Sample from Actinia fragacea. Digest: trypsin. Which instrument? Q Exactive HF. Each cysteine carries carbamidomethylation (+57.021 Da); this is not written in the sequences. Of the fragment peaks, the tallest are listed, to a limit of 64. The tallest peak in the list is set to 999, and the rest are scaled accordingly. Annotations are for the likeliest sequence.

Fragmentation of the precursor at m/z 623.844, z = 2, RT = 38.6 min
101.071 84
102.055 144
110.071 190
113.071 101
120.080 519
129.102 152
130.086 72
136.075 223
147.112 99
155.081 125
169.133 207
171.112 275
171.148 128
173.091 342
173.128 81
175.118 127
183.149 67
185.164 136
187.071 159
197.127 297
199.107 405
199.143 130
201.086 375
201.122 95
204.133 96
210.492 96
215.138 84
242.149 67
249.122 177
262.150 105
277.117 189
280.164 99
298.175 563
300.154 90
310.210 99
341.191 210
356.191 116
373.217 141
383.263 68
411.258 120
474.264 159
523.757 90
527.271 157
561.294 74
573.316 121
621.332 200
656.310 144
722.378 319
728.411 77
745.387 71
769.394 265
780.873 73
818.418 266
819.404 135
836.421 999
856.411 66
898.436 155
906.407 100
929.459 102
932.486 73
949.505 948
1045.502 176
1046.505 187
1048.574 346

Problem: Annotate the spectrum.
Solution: 175.118 y1+ +R, 373.217 y3+ +PT, 474.264 y4+ +T, 621.332 y5+ +F, 722.378 y6+ +T, 836.421 y7+ +N, 949.505 y8+ +I, 1048.574 y9+ +V, 573.316 y10++ +P, 199.107 b2+ +TP, 298.175 b3+ +V, 411.258 b4+ +I, 356.191 y3-NH3+, 818.418 y7-H2O+, 932.486 y8-NH3+, 280.164 b3-H2O+, 171.112 a2+, 383.263 a4+, 169.133 int(PV-CO), 197.127 int(PV), 249.122 int(TF), 300.154 int(TPT), 310.210 int(PVI), 120.080 immonium F

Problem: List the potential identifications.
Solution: TPVINTFTPTR (secure, 99%)

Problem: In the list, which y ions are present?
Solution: y1, y3, y4, y5, y6, y7, y8, y9 and y10.

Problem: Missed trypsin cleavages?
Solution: Count: 0.